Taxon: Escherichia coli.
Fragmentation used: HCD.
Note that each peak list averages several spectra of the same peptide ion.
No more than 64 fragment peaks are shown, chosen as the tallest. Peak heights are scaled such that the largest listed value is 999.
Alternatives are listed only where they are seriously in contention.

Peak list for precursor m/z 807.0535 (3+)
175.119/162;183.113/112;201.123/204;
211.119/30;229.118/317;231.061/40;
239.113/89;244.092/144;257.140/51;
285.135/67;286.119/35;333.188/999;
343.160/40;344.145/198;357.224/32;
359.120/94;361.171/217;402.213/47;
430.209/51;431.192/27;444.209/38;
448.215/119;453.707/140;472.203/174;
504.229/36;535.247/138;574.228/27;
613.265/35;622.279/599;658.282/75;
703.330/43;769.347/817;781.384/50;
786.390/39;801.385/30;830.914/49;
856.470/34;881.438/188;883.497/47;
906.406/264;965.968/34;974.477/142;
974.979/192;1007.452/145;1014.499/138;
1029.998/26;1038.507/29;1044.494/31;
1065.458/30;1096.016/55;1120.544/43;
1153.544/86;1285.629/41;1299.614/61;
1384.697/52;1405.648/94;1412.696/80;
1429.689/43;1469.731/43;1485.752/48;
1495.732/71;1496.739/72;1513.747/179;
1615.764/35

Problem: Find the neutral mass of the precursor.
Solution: 2418.139 Da, i.e. (m/z − 1.00728) × 3.

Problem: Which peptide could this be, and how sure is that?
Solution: LDDQWTVRPGMLTHFSSN(+0.98)GTR (almost certain, 99%)

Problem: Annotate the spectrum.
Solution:
mz,ion
333.188,y(3)
769.347,y(7)
622.279,y(6)
229.118,b(2)
906.406,y(8)
201.123,a(2)
344.145,b(3)
974.979,y(17)(2+)+i
881.438,y(16)(2+)
1513.747,b(13)
472.203,b(4)
175.119,y(1)
1007.452,y(9)
244.092,internal DQ
974.477,y(17)(2+)
453.707,y(8)(2+)
535.247,y(5)
1014.499,b(8)
448.215,y(4)
359.120,internal DDQ
1405.648,y(13)
239.113,internal TH
1153.544,y(20)(2+)
1412.696,b(12)
658.282,b(5)
1496.739,b(13)-H2O+i
1495.732,b(13)-H2O
285.135,internal HF
1299.614,b(11)
1096.016,y(19)(2+)
1384.697,a(12)
430.209,y(4)-H2O
257.140,internal HF-CO
781.384,y(14)(2+)
830.914,y(15)(2+)
1485.752,a(13)
1120.544,y(10)
703.330,y(13)(2+)
231.061,internal DD
444.209,a(4)
504.229,y(9)(2+)
286.119,internal PGM
965.968,y(17)-NH3(2+)
357.224,internal TVR
211.119,internal TH-CO
801.385,prec-NH3(3+)
1038.507,y(18)(2+)
431.192,y(4)-NH3
1029.998,y(18)-NH3(2+)

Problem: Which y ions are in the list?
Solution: y1, y3, y4, y5, y6, y7, y8, y9, y10, y13, y14, y15, y16, y17, y18, y19 and y20.

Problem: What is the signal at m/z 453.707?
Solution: That's y(8)(2+) at m/z 453.707, in other words the last 8 residues (HFSSNGTR), charge 2+.

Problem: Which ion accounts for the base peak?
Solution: The m/z 333.188 peak is y(3), meaning the last 3 residues (GTR), charge 1+.

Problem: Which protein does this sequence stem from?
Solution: N-acetylneuraminic acid outer membrane channel protein NanC (nanC, P69856), residues 88 to 108.